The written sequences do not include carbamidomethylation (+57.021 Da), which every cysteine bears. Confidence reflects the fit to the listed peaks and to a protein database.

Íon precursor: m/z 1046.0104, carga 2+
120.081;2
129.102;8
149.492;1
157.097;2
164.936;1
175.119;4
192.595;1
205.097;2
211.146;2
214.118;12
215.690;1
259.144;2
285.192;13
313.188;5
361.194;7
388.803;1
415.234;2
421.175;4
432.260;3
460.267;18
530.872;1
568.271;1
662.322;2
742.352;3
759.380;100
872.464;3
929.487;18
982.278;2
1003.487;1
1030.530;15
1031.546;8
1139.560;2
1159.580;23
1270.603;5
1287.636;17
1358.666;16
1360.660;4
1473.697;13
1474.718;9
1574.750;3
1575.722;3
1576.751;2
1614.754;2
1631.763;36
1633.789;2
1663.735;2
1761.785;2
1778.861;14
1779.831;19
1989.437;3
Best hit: GVGVFGTDAQETGIPSDVWR (confident, 99%)
Modified residues: none; Elemental formula: C92H139N25O31; Theoretical neutral mass: 2090.0069 Da; Precursor mass error: -0.3 ppm; Bonds covered: 16 of 19; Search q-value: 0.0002; Protein's organism: Trichoplusia ni; Neutral mass: 2090.006 Da; Stretches of unproven order: G1-V2, F5-G6, S16-D17
Assignments: y1 = 175.119; y2 = 361.194; y3 = 460.267; y5 = 662.322; y6 = 759.380; y7 = 872.464; y8 = 929.487; y9 = 1030.530; y10 = 1159.580; y11 = 1287.636; y12 = 1358.666; y13 = 1473.697; y14 = 1574.750; y16 = 1778.861; b2 = 157.097; b3 = 214.118; b4 = 313.188; b17 = 1631.763; y6-NH3 = 742.352; y11-NH3 = 1270.603; a2 = 129.102; a4 = 285.192; internal-FG = 205.097; internal-IP = 211.146; internal-FGTD = 421.175; Imm-F = 120.081

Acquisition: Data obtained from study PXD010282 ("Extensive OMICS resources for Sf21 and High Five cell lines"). The study's record names Spodoptera frugiperda and Trichoplusia ni. Conditions of this sample: strain: High Five; material: cells; extract: tryptic peptides, high pH reversed-phase prefractionated; method: MaxQuant Andromeda peak list, HCD FTMS. The proteins underwent trypsin digestion. These are deconvoluted peaks, so an ion of higher charge, the precursor included, can appear at its 1+ m/z.